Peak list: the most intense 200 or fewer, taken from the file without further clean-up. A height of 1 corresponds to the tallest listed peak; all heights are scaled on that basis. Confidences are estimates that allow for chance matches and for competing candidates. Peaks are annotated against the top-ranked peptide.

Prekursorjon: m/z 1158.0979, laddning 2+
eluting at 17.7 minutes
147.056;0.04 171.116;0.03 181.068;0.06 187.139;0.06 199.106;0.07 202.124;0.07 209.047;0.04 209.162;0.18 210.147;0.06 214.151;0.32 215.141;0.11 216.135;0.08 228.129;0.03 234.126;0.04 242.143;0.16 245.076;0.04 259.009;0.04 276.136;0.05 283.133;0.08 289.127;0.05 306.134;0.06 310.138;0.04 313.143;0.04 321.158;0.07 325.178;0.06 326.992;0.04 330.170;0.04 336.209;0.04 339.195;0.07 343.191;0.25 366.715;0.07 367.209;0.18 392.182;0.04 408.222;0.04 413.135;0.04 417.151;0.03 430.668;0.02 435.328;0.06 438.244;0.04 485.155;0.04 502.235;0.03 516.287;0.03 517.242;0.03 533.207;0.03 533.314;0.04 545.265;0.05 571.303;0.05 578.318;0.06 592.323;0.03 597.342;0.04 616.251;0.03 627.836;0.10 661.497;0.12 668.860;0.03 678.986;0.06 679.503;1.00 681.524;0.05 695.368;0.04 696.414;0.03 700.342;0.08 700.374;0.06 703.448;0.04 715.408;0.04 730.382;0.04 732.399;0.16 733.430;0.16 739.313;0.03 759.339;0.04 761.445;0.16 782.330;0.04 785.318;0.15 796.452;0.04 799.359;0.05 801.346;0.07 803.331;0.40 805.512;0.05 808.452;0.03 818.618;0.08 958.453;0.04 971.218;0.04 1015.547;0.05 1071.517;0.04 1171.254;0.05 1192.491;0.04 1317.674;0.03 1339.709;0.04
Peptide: no confident match

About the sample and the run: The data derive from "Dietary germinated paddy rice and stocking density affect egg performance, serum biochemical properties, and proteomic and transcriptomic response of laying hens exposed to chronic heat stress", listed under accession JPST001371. Taxonomy: Gallus gallus. Protein cleavage by trypsin.